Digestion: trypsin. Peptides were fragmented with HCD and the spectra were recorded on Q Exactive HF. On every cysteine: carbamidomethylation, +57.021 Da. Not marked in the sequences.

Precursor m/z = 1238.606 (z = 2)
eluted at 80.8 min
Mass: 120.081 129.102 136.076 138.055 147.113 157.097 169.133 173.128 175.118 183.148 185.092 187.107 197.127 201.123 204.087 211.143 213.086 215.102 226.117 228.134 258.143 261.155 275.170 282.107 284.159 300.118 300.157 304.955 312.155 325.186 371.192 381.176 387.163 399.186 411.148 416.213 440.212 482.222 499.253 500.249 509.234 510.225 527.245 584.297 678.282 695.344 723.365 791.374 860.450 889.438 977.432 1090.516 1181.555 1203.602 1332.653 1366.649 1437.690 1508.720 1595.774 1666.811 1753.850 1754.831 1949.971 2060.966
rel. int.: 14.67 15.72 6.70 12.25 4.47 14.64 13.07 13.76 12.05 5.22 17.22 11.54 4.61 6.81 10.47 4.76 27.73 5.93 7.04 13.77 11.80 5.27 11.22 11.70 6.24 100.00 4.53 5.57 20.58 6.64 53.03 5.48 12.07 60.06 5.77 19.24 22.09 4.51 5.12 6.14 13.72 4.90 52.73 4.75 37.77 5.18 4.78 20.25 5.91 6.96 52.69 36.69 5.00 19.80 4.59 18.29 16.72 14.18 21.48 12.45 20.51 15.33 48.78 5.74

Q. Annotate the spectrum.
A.
m/z 147.11: y1 +K
m/z 275.17: y2 +Q
m/z 678.28: y5 +CQD
m/z 791.37: y6 +I
m/z 977.43: y8 +GE
m/z 1090.52: y9 +L
m/z 1203.60: y10 +I
m/z 1366.65: y11 +Y
m/z 1437.69: y12 +A
m/z 1508.72: y13 +A
m/z 1595.77: y14 +S
m/z 1666.81: y15 +A
m/z 1753.85: y16 +S
m/z 1949.97: y18 +PV
m/z 185.09: b2 +SP
m/z 300.12: b3 +D
m/z 399.19: b4 +V
m/z 527.25: b5 +Q
m/z 723.37: b7 +PV
m/z 129.10: y1-18
m/z 258.14: y2-17
m/z 500.25: y4-18
m/z 282.11: b3-18
m/z 381.18: b4-18
m/z 509.23: b5-18
m/z 510.23: b5-17
m/z 157.10: a2
m/z 371.19: a4
m/z 499.25: a5
m/z 169.13: internal PV-28
m/z 187.11: internal VS
m/z 197.13: internal PV
m/z 213.09: internal PD
m/z 215.10: internal DV
m/z 226.12: internal QP
m/z 228.13: internal VQ
m/z 284.16: internal PVS
m/z 300.16: internal LGE
m/z 312.16: internal PDV
m/z 325.19: internal VQP
m/z 440.21: internal PDVQ
m/z 136.08: immonium Y

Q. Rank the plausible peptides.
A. SPDVQPVSASAAYILGEICQDQK [probable]

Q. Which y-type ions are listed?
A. y1, y2, y5, y6, y8, y9, y10, y11, y12, y13, y14, y15, y16 and y18.

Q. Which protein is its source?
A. Ras GTPase-activating protein 2 (Rasa2, P58069), residues 335 to 357.

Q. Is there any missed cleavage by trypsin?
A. Zero.

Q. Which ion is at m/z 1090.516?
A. Ion y9 is the peak at m/z 1090.516: the last 9 residues (LGEICQDQK), charge 1+.